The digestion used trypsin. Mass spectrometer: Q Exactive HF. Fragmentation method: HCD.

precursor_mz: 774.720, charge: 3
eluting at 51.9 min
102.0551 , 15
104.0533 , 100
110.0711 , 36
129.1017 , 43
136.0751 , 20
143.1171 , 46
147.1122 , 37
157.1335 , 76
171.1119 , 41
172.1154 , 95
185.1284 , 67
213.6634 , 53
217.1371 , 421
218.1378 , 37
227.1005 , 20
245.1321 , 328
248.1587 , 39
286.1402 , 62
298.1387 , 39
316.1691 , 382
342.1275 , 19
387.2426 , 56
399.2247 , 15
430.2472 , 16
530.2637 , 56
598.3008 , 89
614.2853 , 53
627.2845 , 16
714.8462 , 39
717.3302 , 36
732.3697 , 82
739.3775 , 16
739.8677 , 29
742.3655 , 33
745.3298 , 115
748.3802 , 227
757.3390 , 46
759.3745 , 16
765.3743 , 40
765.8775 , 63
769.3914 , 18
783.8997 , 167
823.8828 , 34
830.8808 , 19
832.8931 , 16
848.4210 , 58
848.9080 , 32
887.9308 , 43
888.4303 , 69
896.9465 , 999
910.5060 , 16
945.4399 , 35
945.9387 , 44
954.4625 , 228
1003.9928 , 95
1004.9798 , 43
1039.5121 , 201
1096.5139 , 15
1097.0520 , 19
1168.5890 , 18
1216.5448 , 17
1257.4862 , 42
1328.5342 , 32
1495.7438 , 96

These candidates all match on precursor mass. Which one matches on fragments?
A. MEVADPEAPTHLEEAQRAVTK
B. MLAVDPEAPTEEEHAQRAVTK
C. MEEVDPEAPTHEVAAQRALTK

MLAVDPEAPTEEEHAQRAVTK, option B. b and y ions matched in the spectrum: 3 for A, 13 for B and 3 for C.

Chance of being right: 99%
Assigned peaks: [(102.06, "Imm-E"), (104.05, "Imm-M"), (110.07, "Imm-H"), (129.10, "y1-H2O"), (143.12, "int(AV-CO)"), (147.11, "y1"), (157.13, "int(LA-CO)"), (171.11, "int(AV)"), (185.13, "int(LA)"), (217.14, "a2"), (218.14, "a2 iso1"), (227.10, "int(PE)"), (245.13, "b2"), (248.16, "y2"), (286.14, "int(AVD)"), (298.14, "int(PEA)"), (316.17, "b3"), (342.13, "int(DPE)"), (399.22, "int(LAVD)"), (530.26, "b5"), (739.38, "y13-H2O^2+"), (739.87, "y13-NH3^2+"), (748.38, "y13^2+"), (783.90, "y14^2+"), (848.42, "y15^2+"), (887.93, "y16-H2O^2+"), (888.43, "y16-NH3^2+"), (896.95, "y16^2+"), (945.44, "y17-H2O^2+"), (945.94, "y17-NH3^2+"), (954.46, "y17^2+"), (1003.99, "y18^2+"), (1039.51, "y19^2+"), (1495.74, "y13")]